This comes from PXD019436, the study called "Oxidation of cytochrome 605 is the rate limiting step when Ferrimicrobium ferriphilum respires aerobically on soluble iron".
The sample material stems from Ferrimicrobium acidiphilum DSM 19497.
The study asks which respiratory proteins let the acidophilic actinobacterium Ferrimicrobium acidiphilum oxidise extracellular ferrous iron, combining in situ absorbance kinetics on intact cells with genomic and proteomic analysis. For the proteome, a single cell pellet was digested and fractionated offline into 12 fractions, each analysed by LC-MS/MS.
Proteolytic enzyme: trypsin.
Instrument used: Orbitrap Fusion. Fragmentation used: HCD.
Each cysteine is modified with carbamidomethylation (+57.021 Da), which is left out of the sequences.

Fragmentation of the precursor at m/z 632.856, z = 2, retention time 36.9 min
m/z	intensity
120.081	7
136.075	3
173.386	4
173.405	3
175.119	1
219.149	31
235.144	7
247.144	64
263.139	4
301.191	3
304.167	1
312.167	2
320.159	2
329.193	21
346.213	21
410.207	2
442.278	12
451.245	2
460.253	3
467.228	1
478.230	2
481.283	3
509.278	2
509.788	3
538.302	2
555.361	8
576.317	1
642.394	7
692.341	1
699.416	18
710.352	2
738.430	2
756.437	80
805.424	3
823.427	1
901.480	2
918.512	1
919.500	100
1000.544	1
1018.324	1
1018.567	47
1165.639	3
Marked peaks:
175.12,y1 +R
329.19,y3 +PG
442.28,y4 +L
555.36,y5 +I
642.39,y6 +S
699.42,y7 +G
756.44,y8 +G
919.50,y9 +Y
460.25,y9++
1018.57,y10 +V
509.79,y10++
1165.64,y11 +F
247.14,b2 +VF
346.21,b3 +V
509.28,b4 +Y
710.35,b7 +GGS
312.17,y3-NH3
738.43,y8-H2O
451.25,y9-H2O++
692.34,b7-H2O
805.42,b8-H2O
918.51,b9-H2O
219.15,a2
481.28,a4
235.14,int(VY-CO)
263.14,int(VY)
320.16,int(VYG)
410.21,int(FVY)
467.23,int(FVYG)
120.08,immonium F
136.08,immonium Y
ID: VFVYGGSILPGR [99%]
Modifications: none | Molecular formula: C60H93N15O15 | Theoretical neutral mass: 1263.6976 Da | Share of listed intensity explained: 96% | Bonds covered: 10 of 11 | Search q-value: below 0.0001 | Protein match: Dihydroxy-acid dehydratase (ilvD, A0A0D8FWM1) | Taxon: Ferrimicrobium acidiphilum | Measured neutral mass: 1263.697 Da | Order taken from the database: P10-G11